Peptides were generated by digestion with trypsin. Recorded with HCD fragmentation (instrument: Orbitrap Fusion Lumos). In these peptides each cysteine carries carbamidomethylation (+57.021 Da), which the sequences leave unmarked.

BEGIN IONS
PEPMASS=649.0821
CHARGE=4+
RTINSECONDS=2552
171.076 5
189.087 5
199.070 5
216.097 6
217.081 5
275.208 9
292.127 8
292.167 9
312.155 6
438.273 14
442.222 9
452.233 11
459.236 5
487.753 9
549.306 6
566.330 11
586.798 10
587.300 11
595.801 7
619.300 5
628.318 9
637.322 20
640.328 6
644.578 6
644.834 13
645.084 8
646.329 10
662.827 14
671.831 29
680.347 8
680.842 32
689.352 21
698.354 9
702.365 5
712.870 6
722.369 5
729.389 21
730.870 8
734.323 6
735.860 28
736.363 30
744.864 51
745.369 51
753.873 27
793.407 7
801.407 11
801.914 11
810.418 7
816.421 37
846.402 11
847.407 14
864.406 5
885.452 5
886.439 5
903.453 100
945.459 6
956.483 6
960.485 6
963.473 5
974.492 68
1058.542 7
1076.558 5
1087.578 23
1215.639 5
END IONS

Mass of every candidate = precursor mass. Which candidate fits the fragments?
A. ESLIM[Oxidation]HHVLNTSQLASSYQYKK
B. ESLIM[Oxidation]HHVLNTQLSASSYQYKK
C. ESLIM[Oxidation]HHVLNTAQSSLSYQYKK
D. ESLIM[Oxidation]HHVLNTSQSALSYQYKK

The answer is A.

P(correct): 0.99
Fragment annotation: 275.21: y2; 438.27: y3; 566.33: y4; 729.39: y5; 816.42: y6; 903.45: y7; 452.23: y7++; 974.49: y8; 487.75: y8++; 1087.58: y9; 1215.64: y10; 702.37: y12++; 217.08: b2; 864.41: b7; 963.47: b8; 1076.56: b9; 595.80: b10++; 646.33: b11++; 753.87: b13++; 810.42: b14++; 549.31: y4-NH3; 885.45: y7-H2O; 886.44: y7-NH3; 956.48: y8-H2O; 199.07: b2-H2O; 312.16: b3-H2O; 846.40: b7-H2O; 945.46: b8-H2O; 1058.54: b9-H2O; 586.80: b10-H2O++; 587.30: b10-NH3++; 637.32: b11-H2O++; 680.84: b12-H2O++; 744.86: b13-H2O++; 745.37: b13-NH3++; 801.41: b14-H2O++; 801.91: b14-NH3++; 189.09: a2; 644.58: p-H2O++++; 644.83: p-NH3++++; 216.10: NT internal; 292.17: YK internal; 645.08: p-NH3++++ isotope